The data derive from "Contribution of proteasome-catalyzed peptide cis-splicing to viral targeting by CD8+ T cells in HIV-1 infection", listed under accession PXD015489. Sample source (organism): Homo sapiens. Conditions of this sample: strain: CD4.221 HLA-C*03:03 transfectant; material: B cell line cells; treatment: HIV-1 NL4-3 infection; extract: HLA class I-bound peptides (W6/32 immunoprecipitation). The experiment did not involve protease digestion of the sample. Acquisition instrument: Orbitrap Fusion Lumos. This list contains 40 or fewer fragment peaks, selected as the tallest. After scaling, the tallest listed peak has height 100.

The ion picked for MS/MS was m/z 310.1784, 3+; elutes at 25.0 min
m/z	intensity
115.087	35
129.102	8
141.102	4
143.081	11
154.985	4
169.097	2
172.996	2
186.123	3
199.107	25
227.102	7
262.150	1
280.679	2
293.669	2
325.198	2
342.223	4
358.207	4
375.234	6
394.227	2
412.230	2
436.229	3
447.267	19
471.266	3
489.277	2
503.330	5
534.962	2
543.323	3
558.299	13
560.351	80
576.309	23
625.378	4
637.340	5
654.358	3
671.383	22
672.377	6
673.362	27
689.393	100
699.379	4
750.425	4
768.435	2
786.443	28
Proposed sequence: AAPEGKRSL [99%]
Mods: none
Formula: C39H69N13O13
Monoisotopic mass: 927.5138 Da
Precursor error: -0.4 ppm
From protein: EP300-interacting inhibitor of differentiation 1 (EID1, Q9Y6B2)
Location: 67-75
Taxon: Homo sapiens
Measured neutral mass: 927.513 Da
Annotated peaks:
115.087	35	a2
129.102	8	?
141.102	4	internal AP-CO
143.081	11	b2
154.985	4	?
169.097	2	internal AP
172.996	2	?
186.123	3	internal GK
199.107	25	internal PE-CO
227.102	7	internal PE
262.150	1	?
280.679	2	y5++
293.669	2	?
325.198	2	?
342.223	4	internal GKR
358.207	4	y3-NH3
375.234	6	y3
394.227	2	?
412.230	2	?
436.229	3	?
447.267	19	?
471.266	3	internal EGKR
489.277	2	?
503.330	5	y4
534.962	2	?
543.323	3	y5-NH3
558.299	13	?
560.351	80	y5
576.309	23	?
625.378	4	?
637.340	5	?
654.358	3	?
671.383	22	y6-H2O
672.377	6	?
673.362	27	?
689.393	100	y6
699.379	4	?
750.425	4	?
768.435	2	y7-H2O
786.443	28	y7